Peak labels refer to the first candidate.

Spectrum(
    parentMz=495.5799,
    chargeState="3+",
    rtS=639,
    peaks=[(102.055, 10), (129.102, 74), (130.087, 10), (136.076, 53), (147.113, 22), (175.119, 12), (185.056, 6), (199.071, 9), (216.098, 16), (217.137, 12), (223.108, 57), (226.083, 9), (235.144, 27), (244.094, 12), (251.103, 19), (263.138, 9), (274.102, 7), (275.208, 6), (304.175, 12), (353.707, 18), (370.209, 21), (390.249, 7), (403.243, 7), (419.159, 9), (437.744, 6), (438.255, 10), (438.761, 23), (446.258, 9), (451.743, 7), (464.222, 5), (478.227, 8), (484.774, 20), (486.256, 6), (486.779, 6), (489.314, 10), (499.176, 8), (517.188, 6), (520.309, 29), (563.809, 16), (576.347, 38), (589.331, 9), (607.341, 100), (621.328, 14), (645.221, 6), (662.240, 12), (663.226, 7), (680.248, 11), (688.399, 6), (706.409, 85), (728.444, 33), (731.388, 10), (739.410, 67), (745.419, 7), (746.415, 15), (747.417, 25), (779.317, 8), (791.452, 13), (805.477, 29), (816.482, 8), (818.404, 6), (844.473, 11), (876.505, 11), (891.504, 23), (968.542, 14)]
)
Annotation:
147.113: y1
275.208: y2
520.309: y5
607.341: y6
304.175: y6^2
706.409: y7
353.707: y7^2
805.477: y8
403.243: y8^2
968.542: y9
484.774: y9^2
563.809: y11^2
621.328: y12^2
244.094: b2
517.188: b5
680.248: b6
779.317: b7
129.102: y1-H2O
130.087: y1-NH3
446.258: y4-NH3
589.331: y6-H2O
688.399: y7-H2O
226.083: b2-H2O
499.176: b5-H2O
662.240: b6-H2O
663.226: b6-NH3
216.098: a2
235.144: YV-CO internal
263.138: YV internal
274.102: DGT internal
102.055: imm. E
136.076: imm. Y
Peptide call: NEDGTYVVSGSTKK (99%)
Precursor mass error: +1.6 ppm; Matched intensity: 57%; Backbone bonds with an ion: 9 of 13; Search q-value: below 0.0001; Protein match: Peptidase M28 (Celly_3141, F0RE03); Protein positions: 170-183; Neutral mass: 1483.718 Da; Residues whose order the peaks leave open: N1-E2, G4-T5, G10-T12
Likely interfering peptide: SYYSVSKR, 2+, precursor 495.26. Ions: y1 175.119, b2 251.103, y3 390.249, y4 489.314, y5 576.347, y6 739.410

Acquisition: Species in the dataset: Cellulophaga lytica and Pseudosulfitobacter pseudonitzschiae. The sample: material: cells from agar colonies; medium: RMAR agar (1.2% agar). The protease here was trypsin. For these measurements the instrument was Orbitrap Exploris 480 and fragmentation was done by HCD.